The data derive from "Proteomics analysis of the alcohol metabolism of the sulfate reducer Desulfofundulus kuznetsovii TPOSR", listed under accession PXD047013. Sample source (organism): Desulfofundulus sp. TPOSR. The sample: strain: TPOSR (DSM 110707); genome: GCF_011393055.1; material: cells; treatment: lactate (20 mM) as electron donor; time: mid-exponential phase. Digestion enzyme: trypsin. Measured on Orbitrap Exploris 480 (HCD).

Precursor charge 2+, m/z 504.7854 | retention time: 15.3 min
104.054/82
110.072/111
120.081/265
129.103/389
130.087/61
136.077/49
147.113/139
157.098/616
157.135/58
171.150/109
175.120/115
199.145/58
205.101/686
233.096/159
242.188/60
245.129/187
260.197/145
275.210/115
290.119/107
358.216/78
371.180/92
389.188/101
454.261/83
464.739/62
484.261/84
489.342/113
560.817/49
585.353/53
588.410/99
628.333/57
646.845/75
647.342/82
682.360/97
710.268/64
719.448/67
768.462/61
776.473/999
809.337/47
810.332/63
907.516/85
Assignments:
- 147.113: y1 +K
- 275.210: y2 +K
- 489.342: y4 +TI
- 588.410: y5 +V
- 719.448: y6 +M
- 776.473: y7 +G
- 907.516: y8 +M
- 454.261: y8(2+)
- 233.096: b2 +TM
- 290.119: b3 +G
- 129.103: y1-18
- 130.087: y1-17
- 205.101: a2
- 242.188: int IK
- 389.188: int GMVT
- 104.054: immonium M
Candidate peptides:
* TMGMVTIKK | 99%
Modifications: none
Elemental formula: C43H81N11O12S2
Theoretical neutral mass: 1007.5508 Da
Matched intensity: 56%
Residues the ladder does not order: T6-I7